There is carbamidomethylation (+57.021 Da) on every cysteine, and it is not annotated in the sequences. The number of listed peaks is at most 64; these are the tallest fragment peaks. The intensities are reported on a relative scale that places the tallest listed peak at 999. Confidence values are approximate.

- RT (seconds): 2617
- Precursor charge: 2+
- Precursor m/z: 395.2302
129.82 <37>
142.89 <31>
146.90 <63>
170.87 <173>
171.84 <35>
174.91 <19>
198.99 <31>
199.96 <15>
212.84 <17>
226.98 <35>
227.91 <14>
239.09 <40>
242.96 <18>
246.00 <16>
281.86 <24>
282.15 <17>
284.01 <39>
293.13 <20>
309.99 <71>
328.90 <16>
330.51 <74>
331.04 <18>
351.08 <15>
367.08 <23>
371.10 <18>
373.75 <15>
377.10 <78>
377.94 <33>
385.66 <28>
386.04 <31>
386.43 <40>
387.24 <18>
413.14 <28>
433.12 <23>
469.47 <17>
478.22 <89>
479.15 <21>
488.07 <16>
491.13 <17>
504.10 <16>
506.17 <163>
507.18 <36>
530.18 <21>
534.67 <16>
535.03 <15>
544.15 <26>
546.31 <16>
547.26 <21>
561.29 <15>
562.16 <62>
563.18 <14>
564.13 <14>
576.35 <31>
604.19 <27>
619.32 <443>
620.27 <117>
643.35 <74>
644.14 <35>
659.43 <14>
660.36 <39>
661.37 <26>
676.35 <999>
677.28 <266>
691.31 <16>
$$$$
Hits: {"IGLEMVK": "high, 99%"}
Elemental formula: C35H64N8O10S
Precursor mass error: -1.0 ppm
Matched intensity: 66%
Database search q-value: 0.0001
Order not fixed by the main ion series: none
Labelled peaks: 676.35 y6; 619.32 y5; 677.28 y6 isotope; 170.87 b2; 506.17 y4; 620.27 y5 isotope; 377.10 y3; 643.35 b6; 146.90 y1; 284.01 b3; 507.18 y4 isotope; 142.89 a2; 413.14 b4; 544.15 b5

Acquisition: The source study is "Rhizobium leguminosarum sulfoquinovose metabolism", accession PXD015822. Species sampled: Rhizobium cf. leguminosarum. The sample: material: whole cell lysate; treatment: sulfoquinovose. The digestion used trypsin. The instrument was LTQ Orbitrap Elite, and the fragmentation method was CID. Fragments were measured at unit resolution, so match them within 0.5 m/z.